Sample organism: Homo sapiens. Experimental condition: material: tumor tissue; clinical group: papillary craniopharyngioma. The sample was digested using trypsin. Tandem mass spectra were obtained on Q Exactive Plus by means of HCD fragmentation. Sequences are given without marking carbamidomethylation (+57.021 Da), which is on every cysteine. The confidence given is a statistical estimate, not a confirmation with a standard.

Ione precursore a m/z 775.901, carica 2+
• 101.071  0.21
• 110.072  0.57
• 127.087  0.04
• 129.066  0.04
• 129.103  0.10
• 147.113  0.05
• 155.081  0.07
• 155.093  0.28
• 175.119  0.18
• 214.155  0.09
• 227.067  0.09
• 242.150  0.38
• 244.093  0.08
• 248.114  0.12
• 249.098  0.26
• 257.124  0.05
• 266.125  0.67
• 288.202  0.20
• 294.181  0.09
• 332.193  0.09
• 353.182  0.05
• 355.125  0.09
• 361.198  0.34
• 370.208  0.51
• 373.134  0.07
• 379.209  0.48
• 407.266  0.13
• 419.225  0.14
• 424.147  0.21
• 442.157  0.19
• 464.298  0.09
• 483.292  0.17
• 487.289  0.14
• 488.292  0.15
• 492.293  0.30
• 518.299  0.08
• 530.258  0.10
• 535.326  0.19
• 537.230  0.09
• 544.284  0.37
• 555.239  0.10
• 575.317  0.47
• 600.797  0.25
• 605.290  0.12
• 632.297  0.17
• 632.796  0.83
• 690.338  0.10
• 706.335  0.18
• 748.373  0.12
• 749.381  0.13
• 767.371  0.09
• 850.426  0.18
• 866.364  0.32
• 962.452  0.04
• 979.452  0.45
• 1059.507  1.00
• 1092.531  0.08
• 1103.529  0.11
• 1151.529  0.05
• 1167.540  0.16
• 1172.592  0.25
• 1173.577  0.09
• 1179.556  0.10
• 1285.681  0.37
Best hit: HQILPGNTDSAEIR (confidence 99%)
Modified residues: none
Explained intensity: 49%
Cleavages seen: 8 of 13
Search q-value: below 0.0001
Order not shown by the fragments: H1-Q2, G6-T8, S10-E12
Explained peaks:
175.119 → y1
288.202 → y2
575.317 → y5
690.338 → y6
962.452 → y9
1059.507 → y10
530.258 → y10^2+
1172.592 → y11
1285.681 → y12
266.125 → b2
379.209 → b3
492.293 → b4
632.297 → b12^2+
248.114 → b2-H2O
249.098 → b2-NH3
361.198 → b3-H2O
464.298 → a4
127.087 → internal PG-CO
155.081 → internal PG
214.155 → internal QI-CO
242.150 → internal QI
101.071 → imm. Q
110.072 → imm. H